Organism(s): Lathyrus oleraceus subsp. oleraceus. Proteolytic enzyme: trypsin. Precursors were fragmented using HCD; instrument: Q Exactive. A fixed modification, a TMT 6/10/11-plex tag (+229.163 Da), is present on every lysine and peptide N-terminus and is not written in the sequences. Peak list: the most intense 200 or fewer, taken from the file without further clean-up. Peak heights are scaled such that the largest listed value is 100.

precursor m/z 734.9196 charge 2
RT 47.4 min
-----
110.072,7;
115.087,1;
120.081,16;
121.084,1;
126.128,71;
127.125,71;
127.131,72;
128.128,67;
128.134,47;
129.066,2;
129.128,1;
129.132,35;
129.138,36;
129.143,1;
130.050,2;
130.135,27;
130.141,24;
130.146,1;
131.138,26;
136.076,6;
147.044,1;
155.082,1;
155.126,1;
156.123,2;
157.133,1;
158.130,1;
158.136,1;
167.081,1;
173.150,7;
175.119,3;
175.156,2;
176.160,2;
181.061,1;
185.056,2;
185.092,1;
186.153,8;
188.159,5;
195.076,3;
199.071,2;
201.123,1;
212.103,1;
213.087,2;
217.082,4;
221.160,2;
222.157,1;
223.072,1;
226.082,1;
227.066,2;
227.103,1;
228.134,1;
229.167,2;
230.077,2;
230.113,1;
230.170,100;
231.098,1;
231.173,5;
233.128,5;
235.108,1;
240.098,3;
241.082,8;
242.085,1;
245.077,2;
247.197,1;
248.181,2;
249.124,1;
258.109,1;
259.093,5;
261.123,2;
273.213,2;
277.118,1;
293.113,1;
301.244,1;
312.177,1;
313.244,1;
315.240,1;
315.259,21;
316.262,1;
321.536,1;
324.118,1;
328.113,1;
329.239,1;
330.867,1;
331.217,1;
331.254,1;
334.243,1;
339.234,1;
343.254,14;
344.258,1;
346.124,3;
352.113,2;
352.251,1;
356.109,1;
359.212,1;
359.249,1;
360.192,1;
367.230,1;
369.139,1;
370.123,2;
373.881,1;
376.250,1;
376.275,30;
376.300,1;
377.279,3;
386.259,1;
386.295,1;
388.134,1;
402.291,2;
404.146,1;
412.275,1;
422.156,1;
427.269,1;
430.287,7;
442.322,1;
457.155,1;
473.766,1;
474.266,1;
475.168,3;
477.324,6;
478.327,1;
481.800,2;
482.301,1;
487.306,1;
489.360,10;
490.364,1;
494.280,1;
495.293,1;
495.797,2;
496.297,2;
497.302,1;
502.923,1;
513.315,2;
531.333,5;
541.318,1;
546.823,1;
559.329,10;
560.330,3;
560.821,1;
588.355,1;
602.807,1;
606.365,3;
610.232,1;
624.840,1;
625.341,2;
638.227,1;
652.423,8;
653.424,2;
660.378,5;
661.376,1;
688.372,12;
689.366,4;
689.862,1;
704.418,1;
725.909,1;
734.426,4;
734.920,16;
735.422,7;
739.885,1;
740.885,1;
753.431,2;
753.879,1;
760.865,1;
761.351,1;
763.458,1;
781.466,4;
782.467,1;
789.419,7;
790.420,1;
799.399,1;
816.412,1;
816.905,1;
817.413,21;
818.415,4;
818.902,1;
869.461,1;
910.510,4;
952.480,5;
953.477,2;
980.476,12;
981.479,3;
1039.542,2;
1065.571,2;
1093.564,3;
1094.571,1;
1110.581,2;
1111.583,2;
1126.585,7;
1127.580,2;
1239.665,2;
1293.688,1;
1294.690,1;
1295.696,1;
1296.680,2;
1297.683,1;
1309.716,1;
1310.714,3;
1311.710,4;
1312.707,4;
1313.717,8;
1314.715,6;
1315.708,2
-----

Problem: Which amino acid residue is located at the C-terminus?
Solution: Lysine, i.e. K.

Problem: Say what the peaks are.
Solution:
mz,ion
376.275,y1 +K
489.360,y2 +I
652.423,y3 +Y
781.466,y4 +E
910.510,y5 +E
1039.542,y6 +E
1126.585,y7 +S
343.254,b1 +I
430.287,b2 +S
559.329,b3 +E
688.372,b4 +E
817.413,b5 +E
980.476,b6 +Y
1093.564,b7 +I
359.249,y1-NH3
763.458,y4-H2O
412.275,b2-H2O
541.318,b3-H2O
799.399,b5-H2O
315.259,a1
402.291,a2
531.333,a3
660.378,a4
789.419,a5
952.480,a6
1065.571,a7
725.909,p-H2O²⁺
734.920,p²⁺
328.113,int. SEE-H2O
346.124,int. SEE
370.123,int. EEE-H2O
388.134,int. EEE
404.146,int. EEY-H2O
422.156,int. EEY
475.168,int. SEEE
136.076,Imm-Y
230.170,intact tag
126.128,reporter
127.125,reporter
127.131,reporter
128.128,reporter
128.134,reporter
129.128,reporter
129.132,reporter
129.138,reporter
129.143,reporter
130.135,reporter
130.141,reporter
130.146,reporter
131.138,reporter
231.173,intact tag isotope
316.262,a1 isotope
344.258,b1 isotope
377.279,y1 isotope
490.364,y2 isotope
560.330,b3 isotope
653.424,y3 isotope
661.376,a4 isotope
735.422,p²⁺ isotope
782.467,y4 isotope
790.420,a5 isotope
818.415,b5 isotope
953.477,a6 isotope
981.479,b6 isotope
1094.571,b7 isotope
1127.580,y7 isotope

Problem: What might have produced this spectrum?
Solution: ISEEEYIK
Confidence in the match: 0.99

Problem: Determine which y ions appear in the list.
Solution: y1, y2, y3, y4, y5, y6 and y7.